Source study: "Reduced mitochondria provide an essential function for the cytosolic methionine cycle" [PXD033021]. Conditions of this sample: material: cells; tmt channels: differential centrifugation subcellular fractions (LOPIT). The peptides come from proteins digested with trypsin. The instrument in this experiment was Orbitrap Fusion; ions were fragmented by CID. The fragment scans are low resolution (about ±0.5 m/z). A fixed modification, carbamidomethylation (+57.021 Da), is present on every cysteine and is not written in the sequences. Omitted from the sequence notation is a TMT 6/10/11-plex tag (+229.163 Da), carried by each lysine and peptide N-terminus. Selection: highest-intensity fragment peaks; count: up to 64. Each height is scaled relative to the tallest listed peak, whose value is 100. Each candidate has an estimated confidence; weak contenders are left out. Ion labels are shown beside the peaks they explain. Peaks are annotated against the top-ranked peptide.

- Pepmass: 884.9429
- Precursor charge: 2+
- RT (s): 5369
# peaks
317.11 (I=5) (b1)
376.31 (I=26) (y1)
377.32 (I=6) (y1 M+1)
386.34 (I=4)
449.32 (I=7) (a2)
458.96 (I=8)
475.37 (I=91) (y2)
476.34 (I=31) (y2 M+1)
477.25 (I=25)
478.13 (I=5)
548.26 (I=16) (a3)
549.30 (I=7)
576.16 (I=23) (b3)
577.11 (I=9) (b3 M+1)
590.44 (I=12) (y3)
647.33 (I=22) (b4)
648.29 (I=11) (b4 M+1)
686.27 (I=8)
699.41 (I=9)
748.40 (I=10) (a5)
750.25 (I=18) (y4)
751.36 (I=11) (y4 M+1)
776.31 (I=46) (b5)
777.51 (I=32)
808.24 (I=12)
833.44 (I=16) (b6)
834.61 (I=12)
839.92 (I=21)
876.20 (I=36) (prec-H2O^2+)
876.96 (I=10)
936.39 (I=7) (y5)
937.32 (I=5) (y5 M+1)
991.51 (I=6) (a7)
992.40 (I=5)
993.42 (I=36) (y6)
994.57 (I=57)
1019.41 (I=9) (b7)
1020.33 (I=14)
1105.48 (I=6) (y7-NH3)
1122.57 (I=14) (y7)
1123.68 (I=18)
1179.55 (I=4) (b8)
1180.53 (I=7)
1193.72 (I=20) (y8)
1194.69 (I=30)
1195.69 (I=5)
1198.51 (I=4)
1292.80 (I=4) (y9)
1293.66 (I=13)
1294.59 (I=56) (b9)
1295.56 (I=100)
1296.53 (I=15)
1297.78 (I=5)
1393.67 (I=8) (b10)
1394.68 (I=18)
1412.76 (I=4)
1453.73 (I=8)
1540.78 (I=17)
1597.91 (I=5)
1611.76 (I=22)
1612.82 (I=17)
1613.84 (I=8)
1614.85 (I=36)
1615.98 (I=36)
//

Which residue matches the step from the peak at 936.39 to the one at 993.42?
Difference 57.03, in line with glycine (G) (residue mass 57.02).

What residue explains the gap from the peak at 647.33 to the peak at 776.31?
The residue mass of glutamate (E) is 129.04, which matches the gap of 128.98.

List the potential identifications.
1. SCVAEGWCDVK (firm)

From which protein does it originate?
Ribonuclease TUDOR 1 (PAPYR_394, A0ABQ8UVL2), residues 101 to 111 (shared; other genes: 1).